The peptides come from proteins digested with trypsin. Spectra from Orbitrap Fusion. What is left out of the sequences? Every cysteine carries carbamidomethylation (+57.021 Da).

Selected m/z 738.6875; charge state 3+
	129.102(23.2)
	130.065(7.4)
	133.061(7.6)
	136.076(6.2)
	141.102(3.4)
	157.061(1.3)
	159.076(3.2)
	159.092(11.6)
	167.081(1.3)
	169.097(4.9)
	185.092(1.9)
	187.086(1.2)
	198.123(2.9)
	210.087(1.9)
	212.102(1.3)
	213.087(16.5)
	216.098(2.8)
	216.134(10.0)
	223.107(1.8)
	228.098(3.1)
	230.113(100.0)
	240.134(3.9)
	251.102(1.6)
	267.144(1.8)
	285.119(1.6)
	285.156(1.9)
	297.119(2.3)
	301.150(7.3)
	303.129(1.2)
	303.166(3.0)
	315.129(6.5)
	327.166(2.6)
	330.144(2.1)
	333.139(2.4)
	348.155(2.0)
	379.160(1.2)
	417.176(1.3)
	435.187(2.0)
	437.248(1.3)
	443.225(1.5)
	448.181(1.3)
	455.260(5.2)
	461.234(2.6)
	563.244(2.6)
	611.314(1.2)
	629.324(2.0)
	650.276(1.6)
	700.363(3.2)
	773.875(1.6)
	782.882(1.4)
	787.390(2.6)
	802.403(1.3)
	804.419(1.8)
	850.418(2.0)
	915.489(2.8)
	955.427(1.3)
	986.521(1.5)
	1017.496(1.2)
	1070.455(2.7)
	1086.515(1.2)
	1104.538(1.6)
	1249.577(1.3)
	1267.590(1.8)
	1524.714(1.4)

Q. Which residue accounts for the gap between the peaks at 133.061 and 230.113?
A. The gap equals 97.052 and corresponds to proline (P), which has a residue mass of 97.053.

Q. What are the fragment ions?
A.
y2	230.11
y2-NH3	213.09
W immonium	159.09
int. SK	216.13
y1	133.06
y3	301.15
b4-H2O	315.13
Y immonium	136.08
int. PAASK	455.26
int. PA	169.10
int. PAA	240.13
int. PA-CO	141.10
b8	700.36
b2	159.08
b3-H2O	228.10
int. SSK	303.17
int. SK-H2O	198.12
b10	915.49
int. SQ	216.10
b5	461.23
int. PSYSQ	563.24
b9	787.39
int. PAAS	327.17
b4	333.14
int. PSY-H2O	330.14
int. PSYS	435.19
b7	629.32
int. PSY	348.16
int. SSK-H2O	285.16
int. PS	185.09
int. SY-CO	223.11
int. PSYSQS	650.28
int. SQS-H2O	285.12
int. SY	251.10
b16-H2O²⁺	773.88
b5-H2O	443.23
b16²⁺	782.88
int. PS-H2O	167.08
y2-H2O	212.10
b7-H2O	611.31
int. SQS	303.13
int. YSQ	379.16

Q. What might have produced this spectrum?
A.
1. ASSSKPAASKPSYSQSYWAPN - 0.99

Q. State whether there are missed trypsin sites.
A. No missed sites.